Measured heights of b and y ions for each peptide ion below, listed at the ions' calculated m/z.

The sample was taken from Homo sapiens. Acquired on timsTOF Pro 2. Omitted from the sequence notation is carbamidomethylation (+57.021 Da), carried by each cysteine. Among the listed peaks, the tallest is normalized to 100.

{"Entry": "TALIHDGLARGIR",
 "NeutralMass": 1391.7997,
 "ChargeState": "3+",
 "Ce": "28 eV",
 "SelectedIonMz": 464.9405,
 "mz_values": [286.176,345.224,371.738,429.251,497.781,501.326,536.319,554.323,572.363,610.865,646.383,821.452,857.495],
 "intensity_values": [46,45,73,57,62,38,38,69,46,100,59,58,56],
 "annotation": ["b3","y3","y7++","y8++","y9++","y4","b5","y10++","y5","y11++","y12++","b8","y8"]}

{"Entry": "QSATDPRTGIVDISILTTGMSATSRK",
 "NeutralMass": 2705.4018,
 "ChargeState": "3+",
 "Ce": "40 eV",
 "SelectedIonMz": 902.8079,
 "mz_values": [287.135,419.216,469.740,503.210,520.264,562.331,576.806,621.310,649.363,721.368,777.910,780.403,790.919,834.452,837.425,884.976,935.499,938.472,1029.530,1039.520,1102.607,1108.565,1126.585,1152.604,1241.612,1246.163,1289.679,1352.720,1354.696,1465.804,1554.812],
 "intensity_values": [47,52,57,70,74,44,90,69,64,81,57,54,72,57,50,14,100,51,85,45,52,60,36,32,12,68,7,68,37,26,40],
 "annotation": ["b3","y8++","y9++","b5","y10++","y5","y11++","b12++","y6","b14++","b15++","y7","y15++","b16++","y8","b17++","b18++","y9","b20++","y10","y21++","b22++","b11","y11","b12","y24++","y25++","y13","b13","y14","b15"]}

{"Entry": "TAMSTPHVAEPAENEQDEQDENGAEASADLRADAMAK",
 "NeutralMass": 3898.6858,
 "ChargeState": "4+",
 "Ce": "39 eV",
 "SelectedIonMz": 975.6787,
 "mz_values": [391.165,495.755,561.766,661.806,674.830,710.348,718.827,738.859,762.393,783.349,795.881,825.392,847.378,860.402,917.915,981.945,990.504,1025.472,1033.442,1046.466,1090.955,1103.979,1168.009,1193.562,1212.498,1322.604,1376.567,1438.118,1565.690],
 "intensity_values": [18,45,76,49,75,70,85,77,68,43,91,40,44,58,52,30,49,60,46,70,84,41,100,46,42,19,58,64,50],
 "annotation": ["b4","y9++","b11++","b13++","y13++","y14++","b14++","y15++","y7","b15++","y16++","b8","b16++","y17++","y18++","y19++","y9","b10","b19++","y20++","b20++","y21++","y22++","b12","b22++","b13","b26++","y27++","b15"]}

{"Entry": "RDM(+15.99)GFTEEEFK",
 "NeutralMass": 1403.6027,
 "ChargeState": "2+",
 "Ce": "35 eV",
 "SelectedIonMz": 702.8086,
 "mz_values": [423.224,552.266,623.261,681.309,724.308,853.351,982.393,986.447,1111.436],
 "intensity_values": [52,99,53,94,67,66,62,69,100],
 "annotation": ["y3","y4","b5","y5","b6","b7","b8","y8","b9"]}

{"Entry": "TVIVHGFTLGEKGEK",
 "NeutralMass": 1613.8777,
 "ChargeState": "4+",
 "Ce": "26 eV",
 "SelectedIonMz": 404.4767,
 "mz_values": [324.172,333.177,380.714,461.272,533.282,601.812,647.336,760.420,861.468,1065.557],
 "intensity_values": [14,56,84,47,100,86,60,14,35,43],
 "annotation": ["y6++","y3","y7++","y4","y10++","y11++","y6","y7","y8","y10"]}

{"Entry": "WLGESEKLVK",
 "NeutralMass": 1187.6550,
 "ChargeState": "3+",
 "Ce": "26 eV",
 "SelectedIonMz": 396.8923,
 "mz_values": [246.181,359.265,445.253,486.235,487.360,501.795,616.403,703.435,832.477,889.499],
 "intensity_values": [54,63,62,63,100,70,45,36,42,57],
 "annotation": ["y2","y3","y8++","b4","y4","y9++","y5","y6","y7","y8"]}

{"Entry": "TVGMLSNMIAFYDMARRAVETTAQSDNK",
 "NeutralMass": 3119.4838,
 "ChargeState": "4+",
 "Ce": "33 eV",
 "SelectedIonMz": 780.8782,
 "mz_values": [201.123,258.145,389.185,502.269,589.301,660.331,662.310,703.344,763.358,834.385,947.469,978.466,1052.000,1087.518,1092.517,1144.060,1265.616,1310.118,1373.161],
 "intensity_values": [76,91,100,9,70,77,62,76,36,38,61,15,88,74,40,74,16,62,41],
 "annotation": ["b2","b3","b4","b5","b6","y12++","y6","b7","y7","b8","b9","y17++","y18++","y19++","y10","y20++","b23++","y23++","b25++"]}

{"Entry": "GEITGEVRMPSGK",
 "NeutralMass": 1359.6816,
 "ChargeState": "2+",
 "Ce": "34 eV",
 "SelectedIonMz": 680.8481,
 "mz_values": [388.219,401.203,686.336,774.429,842.437,903.472,960.493,973.477,1061.541,1070.530,1174.625,1214.583],
 "intensity_values": [64,78,26,100,34,49,36,23,98,84,48,26],
 "annotation": ["y4","b4","b7","y7","b8","y8","y9","b9","y10","b10","y11","b12"]}

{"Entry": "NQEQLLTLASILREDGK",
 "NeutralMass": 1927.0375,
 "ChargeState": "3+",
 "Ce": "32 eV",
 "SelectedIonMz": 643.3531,
 "mz_values": [319.161,372.151,415.740,459.256,494.775,500.210,551.317,601.841,604.305,613.294,658.383,714.925,717.389,726.378,778.954,805.449,827.426,830.473,843.475,891.473,907.505,917.505,988.542,1101.626,1202.674,1315.758],
 "intensity_values": [28,64,29,30,52,16,31,74,13,20,35,33,39,15,29,48,14,29,100,27,30,38,27,3,21,19],
 "annotation": ["y3","b3","y7++","y8++","y9++","b4","y10++","y11++","y5","b5","y12++","y13++","y6","b6","y14++","b14++","b7","y7","y15++","b16++","y16++","y8","y9","y10","y11","y12"]}

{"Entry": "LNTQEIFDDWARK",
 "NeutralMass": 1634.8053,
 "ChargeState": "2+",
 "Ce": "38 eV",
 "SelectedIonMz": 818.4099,
 "mz_values": [457.241,560.330,586.283,675.357,699.367,790.384,846.436,937.453,961.463,1050.537,1076.490,1179.579,1307.638,1408.686,1489.707],
 "intensity_values": [66,58,50,50,69,54,55,100,57,75,50,40,41,36,34],
 "annotation": ["b4","y4","b5","y5","b6","y6","b7","y7","b8","y8","b9","y9","y10","y11","b12"]}

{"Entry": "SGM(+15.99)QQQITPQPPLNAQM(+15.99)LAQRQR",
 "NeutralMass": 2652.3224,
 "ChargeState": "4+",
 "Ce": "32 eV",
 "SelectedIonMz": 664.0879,
 "mz_values": [548.213,559.298,616.320,672.862,882.470,989.536,1117.589,1117.595,1309.620,1422.705],
 "intensity_values": [45,59,100,59,12,23,40,21,28,38],
 "annotation": ["b5","y9++","y10++","y11++","y15++","y17++","y9","y19++","b12","b13"]}

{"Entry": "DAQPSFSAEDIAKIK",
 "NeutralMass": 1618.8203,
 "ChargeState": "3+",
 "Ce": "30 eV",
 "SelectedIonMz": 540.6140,
 "mz_values": [315.130,388.292,444.263,459.329,487.779,561.314,572.413,604.830,653.356,687.440,804.352,816.483,887.520,974.552,1121.620,1208.652],
 "intensity_values": [53,68,82,46,49,18,60,67,98,100,45,37,45,57,82,53],
 "annotation": ["b3","y3","y8++","y4","y9++","y10++","y5","y11++","y12++","y6","b8","y7","y8","y9","y10","y11"]}